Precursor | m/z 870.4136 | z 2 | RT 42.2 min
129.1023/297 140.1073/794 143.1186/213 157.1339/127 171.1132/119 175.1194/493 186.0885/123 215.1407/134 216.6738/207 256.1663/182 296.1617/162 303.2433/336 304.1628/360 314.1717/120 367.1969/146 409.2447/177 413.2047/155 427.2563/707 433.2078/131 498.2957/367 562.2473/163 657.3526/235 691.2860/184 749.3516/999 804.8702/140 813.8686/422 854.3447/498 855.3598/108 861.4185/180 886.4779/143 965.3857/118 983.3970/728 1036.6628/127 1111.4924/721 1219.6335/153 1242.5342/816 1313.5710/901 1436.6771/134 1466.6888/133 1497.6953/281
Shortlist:
* IEK(+56.03)AMKEYEEEER	probable
PTMs: propionylation on K3
Chemical formula: C74H118N18O28S
Calculated monoisotopic mass: 1738.8084 Da
Precursor mass error: +2.5 ppm
Share of listed intensity explained: 74%
Bond coverage: 12 of 12
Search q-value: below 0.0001
Measured neutral mass: 1738.813 Da
Peaks accounted for:
m/z 175.12: y(1)
m/z 304.16: y(2)
m/z 433.21: y(3)
m/z 562.25: y(4)
m/z 691.29: y(5)
m/z 854.34: y(6)
m/z 983.40: y(7)
m/z 1111.49: y(8)
m/z 1242.53: y(9)
m/z 1313.57: y(10)
m/z 1497.70: y(11)
m/z 749.35: y(11)(2+)
m/z 813.87: y(12)(2+)
m/z 427.26: b(3)
m/z 498.30: b(4)
m/z 886.48: b(7)
m/z 1436.68: b(11)
m/z 965.39: y(7)-18
m/z 804.87: y(12)-18(2+)
m/z 409.24: b(3)-18
m/z 215.14: a(2)
m/z 861.42: p-18(2+)
m/z 256.17: int K(+56.03)A
m/z 296.16: int EK(+56.03)-18
m/z 314.17: int EK(+56.03)

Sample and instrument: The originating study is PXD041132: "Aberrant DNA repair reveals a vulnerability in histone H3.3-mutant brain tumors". The origin of the sample is Homo sapiens. Experimental condition: strain: U2OS; material: cells (histone gel bands from total extract). The peptides come from proteins digested with trypsin. These are HCD spectra acquired on Q Exactive HF.